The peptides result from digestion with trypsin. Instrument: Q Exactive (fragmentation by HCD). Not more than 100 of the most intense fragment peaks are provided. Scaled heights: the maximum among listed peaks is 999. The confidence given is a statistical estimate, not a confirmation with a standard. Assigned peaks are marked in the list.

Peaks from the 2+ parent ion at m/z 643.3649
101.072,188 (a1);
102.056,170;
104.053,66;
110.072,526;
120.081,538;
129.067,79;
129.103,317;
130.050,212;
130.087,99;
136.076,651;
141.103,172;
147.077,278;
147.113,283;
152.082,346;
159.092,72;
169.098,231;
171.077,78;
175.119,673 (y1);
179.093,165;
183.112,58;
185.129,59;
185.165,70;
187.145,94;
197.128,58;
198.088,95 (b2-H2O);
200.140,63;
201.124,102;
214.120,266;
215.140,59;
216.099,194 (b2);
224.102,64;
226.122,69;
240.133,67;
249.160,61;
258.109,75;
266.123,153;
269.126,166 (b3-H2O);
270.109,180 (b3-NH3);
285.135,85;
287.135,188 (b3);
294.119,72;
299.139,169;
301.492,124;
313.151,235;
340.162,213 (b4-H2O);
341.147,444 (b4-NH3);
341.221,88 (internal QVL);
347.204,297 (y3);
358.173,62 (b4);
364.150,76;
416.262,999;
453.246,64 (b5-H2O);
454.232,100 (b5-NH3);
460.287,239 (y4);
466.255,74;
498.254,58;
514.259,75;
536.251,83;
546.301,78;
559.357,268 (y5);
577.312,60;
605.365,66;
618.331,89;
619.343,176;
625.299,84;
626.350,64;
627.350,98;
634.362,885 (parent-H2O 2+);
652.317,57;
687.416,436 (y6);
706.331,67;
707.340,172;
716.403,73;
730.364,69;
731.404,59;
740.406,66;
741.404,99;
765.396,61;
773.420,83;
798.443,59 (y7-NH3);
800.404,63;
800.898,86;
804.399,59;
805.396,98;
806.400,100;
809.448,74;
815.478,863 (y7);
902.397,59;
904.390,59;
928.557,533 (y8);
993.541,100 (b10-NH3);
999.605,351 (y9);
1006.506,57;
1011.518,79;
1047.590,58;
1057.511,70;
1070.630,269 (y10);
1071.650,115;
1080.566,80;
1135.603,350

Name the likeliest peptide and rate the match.
QSAALQQVLATR
Match confidence: secure